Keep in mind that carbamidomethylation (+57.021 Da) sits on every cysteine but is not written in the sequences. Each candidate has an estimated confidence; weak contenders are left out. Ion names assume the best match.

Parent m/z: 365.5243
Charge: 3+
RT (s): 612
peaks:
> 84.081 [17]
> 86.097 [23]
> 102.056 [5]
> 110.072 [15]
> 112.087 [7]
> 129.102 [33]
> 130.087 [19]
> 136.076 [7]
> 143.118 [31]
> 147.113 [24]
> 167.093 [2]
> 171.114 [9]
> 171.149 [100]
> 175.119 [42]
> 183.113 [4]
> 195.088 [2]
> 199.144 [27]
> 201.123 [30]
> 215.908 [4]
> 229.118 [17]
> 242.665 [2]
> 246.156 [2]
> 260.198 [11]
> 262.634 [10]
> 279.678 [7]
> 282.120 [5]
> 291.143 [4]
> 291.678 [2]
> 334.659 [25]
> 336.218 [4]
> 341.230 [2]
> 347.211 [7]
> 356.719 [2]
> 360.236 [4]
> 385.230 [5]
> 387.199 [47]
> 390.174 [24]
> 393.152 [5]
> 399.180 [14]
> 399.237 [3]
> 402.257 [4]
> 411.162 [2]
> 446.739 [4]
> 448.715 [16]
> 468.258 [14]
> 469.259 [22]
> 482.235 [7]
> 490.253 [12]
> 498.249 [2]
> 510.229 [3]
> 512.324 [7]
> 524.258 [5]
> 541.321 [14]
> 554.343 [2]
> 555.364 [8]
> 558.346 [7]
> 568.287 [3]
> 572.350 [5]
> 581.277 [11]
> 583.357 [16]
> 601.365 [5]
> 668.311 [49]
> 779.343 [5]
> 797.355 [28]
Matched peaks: 102.06: imm E; 110.07: imm H; 112.09: imm R-NH3; 167.09: internal GH-CO; 171.15: a(2); 175.12: y(1); 195.09: internal GH; 199.14: b(2); 201.12: internal VE-CO; 229.12: internal VE; 262.63: y(4) 2+; 282.12: internal SGH; 291.14: y(5) 2+; 334.66: y(6) 2+; 387.20: y(3); 390.17: y(7)-H2O 2+; 399.18: y(7) 2+; 411.16: internal ESGH; 448.72: y(8) 2+; 498.25: y(9) 2+; 524.26: y(4); 581.28: y(5); 668.31: y(6); 779.34: y(7)-H2O; 797.36: y(7)
Sequences that fit:
1. VVVESGHPDR: 99%
Modified residues: none | Elemental formula: C46H75N15O16 | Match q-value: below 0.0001 | Protein: FHA domain-containing protein (FRAAL6296, Q0RCA8) | Residues: 24-33 | Organism: Frankia alni | Neutral mass: 1093.551 Da | Residues the ladder does not order: P8-D9

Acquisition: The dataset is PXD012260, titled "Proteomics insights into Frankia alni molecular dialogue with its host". Species: Frankia alni ACN14a. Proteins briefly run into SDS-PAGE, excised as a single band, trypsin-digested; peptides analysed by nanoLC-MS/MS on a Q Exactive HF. Experimental condition: strain: ACN14a. Proteolysis: trypsin.